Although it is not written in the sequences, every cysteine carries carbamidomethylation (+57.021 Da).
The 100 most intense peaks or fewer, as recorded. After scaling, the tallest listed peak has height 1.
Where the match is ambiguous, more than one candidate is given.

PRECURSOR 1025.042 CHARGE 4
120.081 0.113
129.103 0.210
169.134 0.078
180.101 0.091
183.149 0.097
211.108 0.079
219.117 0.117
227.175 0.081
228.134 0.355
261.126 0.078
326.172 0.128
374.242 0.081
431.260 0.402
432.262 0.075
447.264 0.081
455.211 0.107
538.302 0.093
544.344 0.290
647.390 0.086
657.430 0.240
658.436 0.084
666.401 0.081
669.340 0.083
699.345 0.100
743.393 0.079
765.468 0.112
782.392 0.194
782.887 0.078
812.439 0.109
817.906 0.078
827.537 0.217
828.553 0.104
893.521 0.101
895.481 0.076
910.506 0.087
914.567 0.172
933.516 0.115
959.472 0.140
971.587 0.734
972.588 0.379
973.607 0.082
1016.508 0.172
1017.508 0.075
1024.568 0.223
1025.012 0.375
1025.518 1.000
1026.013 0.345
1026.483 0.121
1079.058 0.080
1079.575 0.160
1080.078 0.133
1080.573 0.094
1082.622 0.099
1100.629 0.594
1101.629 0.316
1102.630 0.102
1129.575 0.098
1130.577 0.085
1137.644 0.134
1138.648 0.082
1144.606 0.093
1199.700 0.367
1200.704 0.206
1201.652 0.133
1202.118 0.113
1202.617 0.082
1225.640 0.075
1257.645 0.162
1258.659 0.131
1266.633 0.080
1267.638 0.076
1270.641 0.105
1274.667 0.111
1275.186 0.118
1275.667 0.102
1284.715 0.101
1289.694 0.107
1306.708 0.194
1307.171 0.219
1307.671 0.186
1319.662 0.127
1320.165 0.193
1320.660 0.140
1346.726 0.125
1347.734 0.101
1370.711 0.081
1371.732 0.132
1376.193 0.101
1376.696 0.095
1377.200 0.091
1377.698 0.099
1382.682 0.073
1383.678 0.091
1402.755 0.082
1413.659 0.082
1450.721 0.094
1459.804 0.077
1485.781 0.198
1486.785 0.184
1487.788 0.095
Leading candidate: VQKPVNVQMLFSNPLDEPVKDCVLM[+15.9949]VEGSGLLLGNLK
How sure: almost certain
Runners-up: none
Modified residues: oxidation on M25
Theoretical neutral mass: 4096.1411 Da
Source protein: Protein-glutamine gamma-glutamyltransferase E (TGM3, A6QP57)
Location: 605-641
Organism: Bos taurus
Peak assignments: y3 374.242, y4 431.260, y5 544.344, y6 657.430, y8 827.537, y9 914.567, y10 971.587, y11 1100.629, y12 1199.700, y13 1346.726, y14 1459.804, y20^2 1079.575, y24^2 1306.708, y31^3 1144.606, b2 228.134, b6 666.401, b7 765.468, b8 893.521, b8^2 447.264, b10 1137.644, b11 1284.715, b12 1371.732, b13 1485.781, b13^2 743.393, b23^2 1319.662, b24^2 1376.193, y1-H2O 129.103, y11-H2O 1082.622, b2-NH3 211.108, int. LL 227.175, int. LM[+15.9949] 261.126, int. PLD 326.172, int. PLDE 455.211, int. PVNVQ 538.302, int. PVNVQM 669.340, int. PVKDCV 699.345, immonium F 120.081, y4 M+1 432.262, y6 M+1 658.436, y10 M+1 972.588, y20^2 M+1 1080.078, y20^2 M+2 1080.573, y11 M+1 1101.629, y11 M+2 1102.630, b10 M+1 1138.648, y12 M+1 1200.704, b23^2 M+1 1320.165, b23^2 M+2 1320.660, y13 M+1 1347.734, b24^2 M+1 1376.696, b24^2 M+2 1377.200, b24^2 M+3 1377.698, b13 M+1 1486.785, b13 M+2 1487.788

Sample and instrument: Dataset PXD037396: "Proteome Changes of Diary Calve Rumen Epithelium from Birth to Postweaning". This sample is of Bos taurus origin. Recorded for this sample: strain: Holstein; material: rumen epithelium. Digested with trypsin. Instrument = Q Exactive HF; fragmentation = HCD.